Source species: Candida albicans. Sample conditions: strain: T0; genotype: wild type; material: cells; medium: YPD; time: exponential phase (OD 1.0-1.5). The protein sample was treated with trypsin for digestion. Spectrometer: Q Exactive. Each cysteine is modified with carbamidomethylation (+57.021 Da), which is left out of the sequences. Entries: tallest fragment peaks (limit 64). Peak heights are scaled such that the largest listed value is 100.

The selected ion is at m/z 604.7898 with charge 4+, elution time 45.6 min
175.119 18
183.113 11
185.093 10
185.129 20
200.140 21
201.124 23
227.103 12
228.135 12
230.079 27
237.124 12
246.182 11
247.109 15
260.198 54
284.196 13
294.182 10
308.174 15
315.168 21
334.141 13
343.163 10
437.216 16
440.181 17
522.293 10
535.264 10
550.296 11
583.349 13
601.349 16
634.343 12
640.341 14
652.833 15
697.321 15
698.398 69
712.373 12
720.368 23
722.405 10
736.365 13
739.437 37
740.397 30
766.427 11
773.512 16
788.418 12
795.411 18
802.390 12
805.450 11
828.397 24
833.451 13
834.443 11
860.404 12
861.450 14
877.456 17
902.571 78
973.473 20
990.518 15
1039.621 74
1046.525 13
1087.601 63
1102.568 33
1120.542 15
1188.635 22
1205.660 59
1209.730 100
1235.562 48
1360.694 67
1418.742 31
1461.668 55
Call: GGDINIQDNEGDTPLHHVEDLK
P(correct): 90%
PTMs: none; Molecular formula: C101H158N30O39; Calculated monoisotopic mass: 2415.1302 Da; Precursor error: -0.1 ppm; Backbone bonds with an ion: 9 of 21; Protein: Uncharacterized protein (CAALFM_C207000WA, A0A1D8PHS4); Location: 58-79; Taxon: Candida albicans; Measured neutral mass: 2415.130 Da; Order not shown by the fragments: G1-D3, N5-D8, N9-E10, G11-D12, P14-L15, H17-D20, L21-K22
Annotated peaks: 260.198: y2; 740.397: y6; 877.456: y7; 1087.601: y9; 1188.635: y10; 1360.694: y12; 802.390: y14++; 535.264: y14+++; 230.079: b3; 343.163: b4; 736.365: y13-H2O++; 440.181: b5-NH3; 315.168: a4